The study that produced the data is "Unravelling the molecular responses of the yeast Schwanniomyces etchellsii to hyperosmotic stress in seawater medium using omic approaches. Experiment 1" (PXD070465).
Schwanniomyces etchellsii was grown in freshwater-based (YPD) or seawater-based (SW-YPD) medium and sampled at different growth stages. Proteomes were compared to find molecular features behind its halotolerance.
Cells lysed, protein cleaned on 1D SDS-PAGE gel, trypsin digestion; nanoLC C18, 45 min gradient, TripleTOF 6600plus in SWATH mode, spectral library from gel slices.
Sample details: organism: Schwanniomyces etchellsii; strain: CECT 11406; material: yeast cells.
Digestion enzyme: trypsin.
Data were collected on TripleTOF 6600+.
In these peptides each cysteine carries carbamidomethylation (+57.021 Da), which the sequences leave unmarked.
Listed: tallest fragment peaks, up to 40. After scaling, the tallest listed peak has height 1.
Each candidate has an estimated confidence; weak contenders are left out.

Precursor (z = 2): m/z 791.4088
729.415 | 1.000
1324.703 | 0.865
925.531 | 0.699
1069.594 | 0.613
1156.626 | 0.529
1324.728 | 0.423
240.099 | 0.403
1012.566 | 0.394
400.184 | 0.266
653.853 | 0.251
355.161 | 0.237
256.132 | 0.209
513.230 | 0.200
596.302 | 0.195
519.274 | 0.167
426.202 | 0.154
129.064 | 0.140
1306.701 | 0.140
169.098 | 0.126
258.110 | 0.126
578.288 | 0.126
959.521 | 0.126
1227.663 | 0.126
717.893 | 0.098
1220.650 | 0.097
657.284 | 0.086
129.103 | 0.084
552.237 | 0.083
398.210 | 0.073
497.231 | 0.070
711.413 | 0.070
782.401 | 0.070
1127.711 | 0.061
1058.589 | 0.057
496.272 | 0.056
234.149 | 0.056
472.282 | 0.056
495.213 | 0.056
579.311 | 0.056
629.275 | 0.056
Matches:
* [Acetyl]-SQPASGSPVPLGDLSK - 0.99
Elemental formula: C68H112N18O25 | Calculated mass: 1580.8046 Da | Explained intensity: 80% | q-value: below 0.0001 | Order not fixed by the main ion series: S1-Q2, P8-V9, P10-L11, G12-L14, S15-K16
Fragment annotation: 129.103 (y1-H2O) | 169.098 (internal PA) | 234.149 (y2) | 240.099 (b2-H2O) | 258.110 (b2) | 355.161 (b3) | 400.184 (internal PASGS) | 426.202 (b4) | 495.213 (b5-H2O) | 513.230 (b5) | 519.274 (y5) | 552.237 (b6-H2O) | 579.311 (internal PVPLGD) | 653.853 (y14-H2O^2) | 657.284 (b7) | 711.413 (y7-H2O) | 717.893 (y15-H2O^2) | 729.415 (y7) | 782.401 (precursor-H2O^2) | 925.531 (y9) | 1012.566 (y10) | 1069.594 (y11) | 1156.626 (y12) | 1227.663 (y13) | 1306.701 (y14-H2O) | 1324.703 (y14)